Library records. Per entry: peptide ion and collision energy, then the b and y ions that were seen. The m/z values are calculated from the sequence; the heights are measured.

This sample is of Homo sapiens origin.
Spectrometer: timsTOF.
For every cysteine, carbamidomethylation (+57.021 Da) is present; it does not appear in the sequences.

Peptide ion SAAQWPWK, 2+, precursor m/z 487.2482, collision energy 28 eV
333.192 ... 59 = y2 | 430.245 ... 61 = y3 | 616.324 ... 100 = y4 | 744.383 ... 45 = y5 | 815.420 ... 64 = y6 | 886.457 ... 44 = y7

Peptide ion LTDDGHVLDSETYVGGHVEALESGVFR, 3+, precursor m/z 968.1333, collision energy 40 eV
639.273 ... 64 = b6 | 738.342 ... 53 = b7 | 851.426 ... 32 = b8 | 948.442 ... 60 = b18++ | 968.974 ... 94 = y18++ | 1007.516 ... 27 = y9
1026.487 ... 48 = y19++ | 1083.029 ... 66 = y20++ | 1132.563 ... 100 = y21++ | 1169.545 ... 36 = b22++ | 1357.686 ... 45 = y13

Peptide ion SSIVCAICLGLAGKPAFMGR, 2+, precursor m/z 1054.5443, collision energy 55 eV
288.155 ... 88 = b3 | 363.181 ... 49 = y3 | 387.224 ... 51 = b4 | 547.254 ... 100 = b5 | 581.286 ... 46 = y5 | 618.292 ... 68 = b6
678.339 ... 77 = y6 | 806.434 ... 10 = y7 | 863.456 ... 65 = y8 | 891.406 ... 25 = b8 | 934.493 ... 75 = y9 | 1004.490 ... 40 = b9
1061.512 ... 99 = b10 | 1104.598 ... 43 = y11 | 1377.713 ... 49 = y13 | 1490.797 ... 41 = y14

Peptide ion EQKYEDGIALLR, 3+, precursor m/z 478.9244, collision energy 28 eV
288.203 ... 31 = y2 | 401.287 ... 27 = y3 | 472.324 ... 100 = y4 | 549.267 ... 7 = b4 | 585.408 ... 24 = y5 | 589.332 ... 23 = y10++
642.430 ... 23 = y6 | 678.309 ... 22 = b5 | 757.457 ... 20 = y7 | 850.358 ... 17 = b7 | 963.442 ... 37 = b8 | 1049.563 ... 15 = y9

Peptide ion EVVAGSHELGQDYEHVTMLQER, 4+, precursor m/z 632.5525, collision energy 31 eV
229.118 ... 73 = b2 | 432.220 ... 28 = y3 | 507.263 ... 82 = y8++ | 571.785 ... 54 = y9++ | 653.316 ... 35 = y10++ | 676.345 ... 26 = y5
710.830 ... 30 = y11++ | 777.392 ... 42 = y6 | 803.370 ... 72 = y13++ | 859.912 ... 31 = y14++ | 876.461 ... 100 = y7 | 924.433 ... 8 = y15++
1013.520 ... 28 = y8 | 1142.562 ... 20 = y9

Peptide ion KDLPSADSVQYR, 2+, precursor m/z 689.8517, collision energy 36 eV
244.129 ... 77 = b2 | 357.213 ... 82 = b3 | 466.241 ... 100 = y3 | 652.341 ... 9 = y5 | 727.362 ... 56 = b7 | 767.368 ... 42 = y6
838.405 ... 49 = y7 | 913.463 ... 68 = b9 | 925.437 ... 45 = y8 | 1022.490 ... 72 = y9 | 1041.521 ... 46 = b10 | 1135.574 ... 17 = y10
1250.601 ... 37 = y11

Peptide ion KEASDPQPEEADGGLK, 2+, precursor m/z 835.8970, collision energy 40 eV
258.145 ... 30 = b2 | 260.197 ... 21 = y2 | 317.218 ... 42 = y3 | 329.182 ... 16 = b3 | 374.240 ... 52 = y4 | 489.267 ... 29 = y5
531.241 ... 100 = b5 | 560.304 ... 52 = y6 | 628.294 ... 18 = b6 | 689.346 ... 27 = y7 | 756.352 ... 33 = b7 | 818.389 ... 23 = y8
915.442 ... 35 = y9 | 1111.490 ... 41 = b10 | 1140.553 ... 44 = y11 | 1255.580 ... 28 = y12